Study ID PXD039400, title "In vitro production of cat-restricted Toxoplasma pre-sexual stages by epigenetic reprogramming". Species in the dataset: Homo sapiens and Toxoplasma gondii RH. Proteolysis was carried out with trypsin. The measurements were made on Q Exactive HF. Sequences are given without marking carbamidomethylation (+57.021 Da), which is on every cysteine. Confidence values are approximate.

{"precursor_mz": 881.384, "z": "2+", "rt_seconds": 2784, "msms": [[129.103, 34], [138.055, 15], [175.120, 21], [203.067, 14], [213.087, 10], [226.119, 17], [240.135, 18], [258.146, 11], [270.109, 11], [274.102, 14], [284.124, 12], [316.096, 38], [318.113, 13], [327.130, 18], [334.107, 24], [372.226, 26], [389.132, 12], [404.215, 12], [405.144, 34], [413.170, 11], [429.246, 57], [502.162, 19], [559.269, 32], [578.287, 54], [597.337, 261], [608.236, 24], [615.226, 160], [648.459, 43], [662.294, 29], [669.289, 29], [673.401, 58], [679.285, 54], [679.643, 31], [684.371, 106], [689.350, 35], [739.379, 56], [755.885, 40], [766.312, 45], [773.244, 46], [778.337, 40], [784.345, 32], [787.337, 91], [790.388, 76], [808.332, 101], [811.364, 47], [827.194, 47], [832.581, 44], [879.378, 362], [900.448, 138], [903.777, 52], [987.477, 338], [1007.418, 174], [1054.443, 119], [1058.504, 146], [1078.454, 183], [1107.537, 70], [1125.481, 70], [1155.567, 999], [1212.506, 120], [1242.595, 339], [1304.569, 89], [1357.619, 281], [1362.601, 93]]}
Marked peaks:
y3 +PQK	372.226
y4 +G	429.246
y6 +PA	597.337
y7 +S	684.371
y9 +SE	900.448
y10 +S	987.477
y11 +A	1058.504
y12 +P	1155.567
y12++	578.287
y13 +S	1242.595
y14 +D	1357.619
b2 +DS	203.067
b3 +M	334.107
b4 +A	405.144
y1-H2O	129.103
y2-NH3	258.146
b3-H2O	316.096
b5-H2O	502.162
int PQ	226.119
int ADS	274.102
int MAD	318.113
Interpretation: DSMADSPASSESPAGPQK - 99%
Mods: none
Theoretical neutral mass: 1760.7523 Da
Matched intensity: 53%
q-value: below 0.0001
Protein match: Putative ubiquitin specific protease 39 isoform 2 (BN1205_013510, B6KQU2)
Position in protein: 15-32
Species: Toxoplasma gondii
Stretches of unproven order: D1-S2, S10-E11, P13-A14, P16-K18